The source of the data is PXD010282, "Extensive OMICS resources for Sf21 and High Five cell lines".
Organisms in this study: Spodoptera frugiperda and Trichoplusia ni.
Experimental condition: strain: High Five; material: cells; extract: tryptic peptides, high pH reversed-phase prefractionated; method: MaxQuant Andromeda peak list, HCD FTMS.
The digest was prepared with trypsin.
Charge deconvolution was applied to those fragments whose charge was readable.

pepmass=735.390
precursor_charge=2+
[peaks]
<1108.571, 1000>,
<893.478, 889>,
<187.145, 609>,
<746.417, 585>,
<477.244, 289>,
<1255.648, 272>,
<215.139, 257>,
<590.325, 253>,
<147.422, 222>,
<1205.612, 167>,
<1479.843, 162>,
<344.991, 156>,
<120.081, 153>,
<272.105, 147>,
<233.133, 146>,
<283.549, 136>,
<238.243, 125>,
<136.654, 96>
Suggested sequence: TLFSQFGVITNSR
Confidence: near certain, 99%
PTMs: none
Formula: C66H104N18O20
Share of listed intensity explained: 76%
Bonds covered: 6 of 12
From protein: ELAV-like protein 1 (LOC113503984, A0A7E5WME7)
Organism: Trichoplusia ni
Precursor neutral mass: 1468.765 Da
Cleavage: one end was not made by the enzyme
Peak identities: 120.081 is imm. F; 187.145 is a2; 215.139 is b2; 477.244 is y4; 590.325 is y5; 746.417 is y7; 893.478 is y8; 1108.571 is y10; 1255.648 is y11